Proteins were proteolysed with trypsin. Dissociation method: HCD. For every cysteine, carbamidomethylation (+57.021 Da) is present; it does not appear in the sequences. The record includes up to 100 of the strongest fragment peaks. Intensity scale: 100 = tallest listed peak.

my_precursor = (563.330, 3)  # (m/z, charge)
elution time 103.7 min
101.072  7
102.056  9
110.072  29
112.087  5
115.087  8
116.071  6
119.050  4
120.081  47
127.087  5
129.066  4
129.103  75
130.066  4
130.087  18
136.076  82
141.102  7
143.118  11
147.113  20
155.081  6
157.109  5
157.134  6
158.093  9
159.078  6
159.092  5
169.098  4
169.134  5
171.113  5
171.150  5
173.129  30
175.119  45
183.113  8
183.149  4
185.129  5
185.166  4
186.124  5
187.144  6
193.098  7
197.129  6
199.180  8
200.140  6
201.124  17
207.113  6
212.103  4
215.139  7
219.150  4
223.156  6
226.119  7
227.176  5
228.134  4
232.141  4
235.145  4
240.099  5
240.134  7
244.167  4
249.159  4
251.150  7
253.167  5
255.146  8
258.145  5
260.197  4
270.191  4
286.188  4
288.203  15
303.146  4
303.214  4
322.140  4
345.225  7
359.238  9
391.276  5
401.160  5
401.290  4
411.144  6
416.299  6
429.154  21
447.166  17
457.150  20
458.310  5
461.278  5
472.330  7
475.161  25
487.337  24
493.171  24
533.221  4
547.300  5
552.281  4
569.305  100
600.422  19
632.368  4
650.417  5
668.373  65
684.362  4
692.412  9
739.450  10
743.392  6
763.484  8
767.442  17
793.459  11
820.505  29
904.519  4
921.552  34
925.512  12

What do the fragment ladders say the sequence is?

Precursor neutral mass is 1686.968 Da (m/z 563.330, charge state 3+).

y-ion series, C-terminus onward, starting at 19.018 (water plus a proton):
y1 147.113: +128.095 = K
y2 303.214: +156.101 = R
y3 416.299: +113.085 = L/I
y4 487.337: +71.038 = A
y5 600.422: +113.085 = L/I
y6 763.484: +163.062 = Y
y7 820.505: +57.021 = G
y8 921.552: +101.047 = T
Gap between the last y ion and the whole peptide (MH+): 766.42 = residues not identified by this step

b series, read from the N-terminus, starting from a proton (1.007):
b2 270.191: +269.184 = a mass that would fit L/I + R
b? 569.305: +299.114 = residues not identified by this step
b? 668.373: +99.068 = V
b? 767.442: +99.069 = V
b? 925.512: +158.070 = a mass that would fit A + S, or G + T

The steps fix [gap 269.184][gap 299.114]VVTGYLALRK, where a mass stands for residues that they leave open. Mass does not tell L from I, so L stands for either.

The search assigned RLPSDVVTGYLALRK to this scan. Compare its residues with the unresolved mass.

RL accounts for the 269.184 gap (calc. 269.185).
PSD accounts for the 299.114 gap (calc. 299.112).
Its calculated mass is 1686.978 Da, and the precursor gives 1686.968.

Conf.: strong
Peak annotations:
mz,ion
569.305,b5
136.076,imm. Y
129.103,y1-H2O
668.373,b6
175.119,b3-H2O++
921.552,y8
173.129,int VT-CO
820.505,y7
487.337,y4
147.113,y1
600.422,y5
130.087,y1-NH3
201.124,int VT
767.442,b7
925.512,b9
739.450,a7
183.113,int VT-H2O
763.484,y6
240.134,int VTG-H2O
157.134,int LA-CO
200.140,y3-NH3++
416.299,y3
159.078,int TG
185.129,int LA
461.278,y8++
112.087,imm. R-NH3
127.087,b2-NH3++
253.167,b2-NH3
258.145,int VTG
322.140,int TGY
904.519,y8-NH3
286.188,y2-NH3
552.281,b5-NH3
303.214,y2
270.191,b2